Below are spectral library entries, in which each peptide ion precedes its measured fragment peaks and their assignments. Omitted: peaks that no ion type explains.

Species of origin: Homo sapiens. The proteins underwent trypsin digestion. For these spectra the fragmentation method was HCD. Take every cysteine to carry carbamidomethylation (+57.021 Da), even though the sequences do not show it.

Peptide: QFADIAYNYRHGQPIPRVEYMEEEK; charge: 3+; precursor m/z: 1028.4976
101.071; 2.4 (a1)
120.081; 4.2 (F immonium)
129.103; 7.5 (y1-H2O)
130.086; 6.1 (y1-NH3)
147.113; 10.7 (y1)
248.139; 11.9 (a2)
258.123; 2.1 (b2-H2O)
258.145; 6.9 (y2-H2O)
259.107; 1.9 (b2-NH3)
276.159; 7.7 (y2)
330.146; 2.6 (b3-NH3)
347.170; 3.7 (b3)
387.187; 3.3 (y3-H2O)
405.199; 2.8 (y3)
444.187; 6.7 (b4-H2O)
445.174; 4.9 (b4-NH3)
462.198; 4.2 (b4)
760.374; 2.4 (y12++)
774.353; 2.7 (b13-NH3++)
782.864; 2.1 (b13++)
921.443; 2.0 (y15++)
936.777; 1.9 (y23+++)
1022.501; 30.0 (p-H2O+++)
1022.817; 100.0 (p-NH3+++)
1128.547; 1.8 (b19++)
1138.047; 2.3 (y18++)
1219.589; 4.4 (y19++)
1255.106; 8.6 (y20++)
1309.614; 3.3 (y10)
1311.647; 6.6 (y21++)
1331.632; 4.4 (b22-NH3++)
1340.130; 2.8 (b22++)
1369.151; 5.8 (y22++)
1396.155; 6.8 (b23-NH3++)
1404.660; 15.9 (b23++)
1460.686; 4.8 (b24-NH3++)
1469.181; 3.4 (b24++)
1469.688; 9.1 (y24-NH3++)
1478.194; 2.7 (y24++)
1478.699; 5.8 (y24++ M+1)
1519.736; 2.5 (y12)
Match probability: 99%

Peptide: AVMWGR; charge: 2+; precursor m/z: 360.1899
143.120; 74.3 (a2)
158.095; 2.7 (y1-NH3)
159.094; 3.9 (W immonium)
171.115; 19.7 (b2)
175.122; 34.9 (y1)
232.144; 11.6 (y2)
401.198; 3.0 (y3-NH3)
418.225; 46.9 (y3)
549.268; 100.0 (y4)
648.339; 2.8 (y5)
Match probability: 98%

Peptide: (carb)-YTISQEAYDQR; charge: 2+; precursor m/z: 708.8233
101.071; 11.1 (Q immonium)
102.055; 8.9 (E immonium)
136.076; 61.9 (Y immonium)
173.129; 3.9 (int IS-CO)
175.119; 32.0 (y1)
179.081; 36.9 (a1)
187.144; 20.8 (int TI-CO)
197.128; 4.0 (int TI-H2O)
201.123; 8.2 (int IS)
207.076; 44.1 (b1)
215.139; 17.0 (int TI)
216.098; 15.5 (int SQ)
286.150; 9.3 (y2-NH3)
290.113; 48.1 (b2-H2O)
303.177; 100.0 (y2)
308.124; 39.9 (b2)
329.145; 4.0 (int QEA)
345.141; 3.8 (int SQE)
403.200; 13.5 (b3-H2O)
418.203; 9.4 (y3)
581.268; 15.0 (y4)
652.304; 27.6 (y5)
781.346; 22.1 (y6)
892.374; 4.2 (y7-NH3)
909.404; 12.9 (y7)
996.437; 63.3 (y8)
Match probability: 99%